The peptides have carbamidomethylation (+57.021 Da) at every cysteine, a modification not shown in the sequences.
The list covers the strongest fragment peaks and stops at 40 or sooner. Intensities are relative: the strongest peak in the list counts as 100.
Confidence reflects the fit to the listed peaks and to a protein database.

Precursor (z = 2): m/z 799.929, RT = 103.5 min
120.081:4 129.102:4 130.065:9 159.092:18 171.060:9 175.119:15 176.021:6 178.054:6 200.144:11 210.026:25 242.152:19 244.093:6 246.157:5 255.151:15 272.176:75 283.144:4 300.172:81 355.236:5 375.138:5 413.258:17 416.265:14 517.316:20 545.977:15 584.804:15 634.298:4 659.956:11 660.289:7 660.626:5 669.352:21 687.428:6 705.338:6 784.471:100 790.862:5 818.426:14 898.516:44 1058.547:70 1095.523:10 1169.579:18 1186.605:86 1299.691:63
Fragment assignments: 175.119 (y1); 246.157 (y2); 416.265 (y4); 517.316 (y5); 784.471 (y8); 898.516 (y9); 1058.547 (y10); 1186.605 (y11); 1299.691 (y12); 300.172 (b2); 413.258 (b3); 1169.579 (y11-NH3); 584.804 (y11-H2O^2); 272.176 (a2); 242.152 (int IQ); 355.236 (int LIQ); 159.092 (immonium W)
Top candidate: WLIQCNPGLTGLAR
Chance of being right: 0.99
Competing matches: none in contention
Modified residues: only the fixed ones | Chemical formula: C71H115N21O19S | Calculated monoisotopic mass: 1597.8399 Da | Matched intensity: 76% | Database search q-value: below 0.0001 | Observed mass: 1597.843 Da

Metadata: Digest: trypsin. Data acquired on Q Exactive.